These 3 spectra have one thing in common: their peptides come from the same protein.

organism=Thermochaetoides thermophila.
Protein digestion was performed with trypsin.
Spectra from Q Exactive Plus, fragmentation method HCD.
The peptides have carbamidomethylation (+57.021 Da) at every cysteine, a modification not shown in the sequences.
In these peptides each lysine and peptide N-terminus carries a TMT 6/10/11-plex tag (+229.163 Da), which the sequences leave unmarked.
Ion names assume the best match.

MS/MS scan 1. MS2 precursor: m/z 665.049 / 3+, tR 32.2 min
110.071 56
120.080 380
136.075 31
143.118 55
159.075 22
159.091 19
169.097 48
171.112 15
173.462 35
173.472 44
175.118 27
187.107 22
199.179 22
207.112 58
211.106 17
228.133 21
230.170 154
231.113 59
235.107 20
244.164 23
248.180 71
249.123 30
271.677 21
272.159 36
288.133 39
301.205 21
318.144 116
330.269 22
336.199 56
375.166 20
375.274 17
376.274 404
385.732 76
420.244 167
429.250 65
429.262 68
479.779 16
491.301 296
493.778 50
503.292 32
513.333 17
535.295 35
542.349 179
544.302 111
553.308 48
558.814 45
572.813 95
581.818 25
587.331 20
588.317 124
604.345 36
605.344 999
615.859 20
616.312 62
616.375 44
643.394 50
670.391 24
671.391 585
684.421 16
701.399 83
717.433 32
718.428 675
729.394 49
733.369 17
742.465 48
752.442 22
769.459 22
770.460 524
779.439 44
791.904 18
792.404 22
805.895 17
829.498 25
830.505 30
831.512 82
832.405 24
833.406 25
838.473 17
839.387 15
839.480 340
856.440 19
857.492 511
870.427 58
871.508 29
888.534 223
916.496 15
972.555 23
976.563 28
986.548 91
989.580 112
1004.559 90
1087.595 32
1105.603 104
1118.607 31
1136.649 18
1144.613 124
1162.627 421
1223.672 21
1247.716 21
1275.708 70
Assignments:
120.080 F immonium
143.118 internal-GI-CO
159.075 internal-TG
169.097 internal-VS-H2O
171.112 internal-GI
187.107 internal-VS
207.112 internal-SF-CO
228.133 internal-LN
230.170 cleaved tag
231.113 internal-FT-H2O
235.107 internal-SF
249.123 internal-FT
272.159 internal-TGI
301.205 b1
376.274 y1
429.262 b2
491.301 y2
542.349 b3
587.331 y3-H2O
588.317 y3-NH3
605.344 y3
643.394 a4
671.391 b4
701.399 y4-NH3
718.428 y4
742.465 a5
752.442 b5-H2O
770.460 b5
829.498 a6
831.512 y5
839.480 b6-H2O
857.492 b6
871.508 y6-NH3
888.534 y6
972.555 y7-NH3
976.563 a7
986.548 b7-H2O
989.580 y7
1004.559 b7
1087.595 b8-H2O
1105.603 b8
1136.649 y8
1144.613 b9-H2O
1162.627 b9
1223.672 y9
1247.716 a10
1275.708 b10
Likeliest peptide: AQLEVSFTGILNDK (99%)

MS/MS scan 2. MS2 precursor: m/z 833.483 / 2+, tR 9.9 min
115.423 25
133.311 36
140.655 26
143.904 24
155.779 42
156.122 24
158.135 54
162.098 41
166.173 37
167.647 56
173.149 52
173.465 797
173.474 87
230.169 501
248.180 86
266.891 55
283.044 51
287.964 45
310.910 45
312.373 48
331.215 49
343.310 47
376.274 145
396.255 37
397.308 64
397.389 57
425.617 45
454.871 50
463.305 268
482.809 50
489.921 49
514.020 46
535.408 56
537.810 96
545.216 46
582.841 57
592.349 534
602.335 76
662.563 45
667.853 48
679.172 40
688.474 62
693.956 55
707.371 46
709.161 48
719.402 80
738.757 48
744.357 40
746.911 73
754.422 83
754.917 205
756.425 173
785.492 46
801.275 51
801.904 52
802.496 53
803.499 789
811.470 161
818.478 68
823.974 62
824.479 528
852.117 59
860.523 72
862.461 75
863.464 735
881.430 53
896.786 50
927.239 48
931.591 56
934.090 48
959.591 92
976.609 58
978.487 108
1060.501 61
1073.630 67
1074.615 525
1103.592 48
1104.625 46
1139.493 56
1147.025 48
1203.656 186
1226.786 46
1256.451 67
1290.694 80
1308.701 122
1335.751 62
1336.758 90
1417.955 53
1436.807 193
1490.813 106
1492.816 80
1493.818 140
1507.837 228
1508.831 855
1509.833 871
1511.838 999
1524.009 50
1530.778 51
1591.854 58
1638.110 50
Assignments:
230.169 cleaved tag
331.215 b1
376.274 y1
463.305 y2
537.810 b6++
592.349 y3
602.335 b7++
688.474 b2
707.371 y4
785.492 b3-H2O
803.499 b3
824.479 precursor-H2O++
860.523 b4
863.464 y6
931.591 a5
959.591 b5
978.487 y7
1074.615 b6
1203.656 b7
1290.694 b8
1335.751 y8
1336.758 y8 M+1
Likeliest peptide: TKDGVDESK (99%)

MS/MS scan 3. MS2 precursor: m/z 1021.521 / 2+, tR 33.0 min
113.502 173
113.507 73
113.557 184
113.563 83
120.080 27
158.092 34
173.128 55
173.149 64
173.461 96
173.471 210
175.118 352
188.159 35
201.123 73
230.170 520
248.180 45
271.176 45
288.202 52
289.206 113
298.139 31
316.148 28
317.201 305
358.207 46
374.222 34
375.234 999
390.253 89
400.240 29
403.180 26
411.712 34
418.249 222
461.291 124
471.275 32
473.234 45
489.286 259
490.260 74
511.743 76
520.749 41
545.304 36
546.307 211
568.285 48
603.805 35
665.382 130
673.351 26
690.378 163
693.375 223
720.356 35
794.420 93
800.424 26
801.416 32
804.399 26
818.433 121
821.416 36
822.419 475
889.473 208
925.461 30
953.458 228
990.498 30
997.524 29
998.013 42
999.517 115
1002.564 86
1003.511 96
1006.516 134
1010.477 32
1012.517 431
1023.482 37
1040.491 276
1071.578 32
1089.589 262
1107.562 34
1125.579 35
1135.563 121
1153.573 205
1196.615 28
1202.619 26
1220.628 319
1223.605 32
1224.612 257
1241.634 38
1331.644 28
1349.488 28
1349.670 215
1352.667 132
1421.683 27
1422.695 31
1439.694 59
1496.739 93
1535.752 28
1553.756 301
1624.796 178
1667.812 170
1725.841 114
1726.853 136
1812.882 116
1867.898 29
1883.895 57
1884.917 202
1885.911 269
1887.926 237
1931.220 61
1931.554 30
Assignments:
120.080 F immonium
158.092 y1-NH3
173.128 internal-SL-CO
175.118 y1
201.123 internal-SL
230.170 cleaved tag
271.176 y2-NH3
288.202 y2
289.206 a1
298.139 internal-SLD-H2O
316.148 internal-SLD
317.201 b1
358.207 y3-NH3
375.234 y3
390.253 a2
400.240 b2-H2O
403.180 internal-SLDS
418.249 b2
461.291 a3
471.275 b3-H2O
473.234 y4-NH3
489.286 b3
490.260 y4
546.307 b4
665.382 a5
673.351 y6-NH3
690.378 y6
693.375 b5
794.420 a6
800.424 y7-H2O
801.416 y7-NH3
804.399 b6-H2O
818.433 y7
822.419 b6
889.473 y8
925.461 a7
953.458 b7
1002.564 y9
1012.517 precursor-H2O++
1040.491 b8
1071.578 y10-H2O
1089.589 y10
1125.579 a9
1135.563 b9-H2O
1153.573 b9
1196.615 a10
1202.619 y11-H2O
1220.628 y11
1224.612 b10
1349.670 y12
1352.667 b11
1421.683 b12-H2O
1422.695 b12-H2O M+1
1439.694 b12
1496.739 y13
1535.752 b13-NH3
1553.756 y14
1624.796 y15
1667.812 b14
1725.841 y16
1726.853 y16 M+1
Likeliest peptide: STAGFEMSLAQSLDSIR (99%)

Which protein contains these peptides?
Aminopeptidase (CTHT_0067310, G0SGR7, Chaetomium thermophilum).

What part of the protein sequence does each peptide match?
AQLEVSFTGILNDK (111-124), TKDGVDESK (519-527), STAGFEMSLAQSLDSIR (845-861).

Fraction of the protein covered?
5% coverage, from 40 of 885 residues.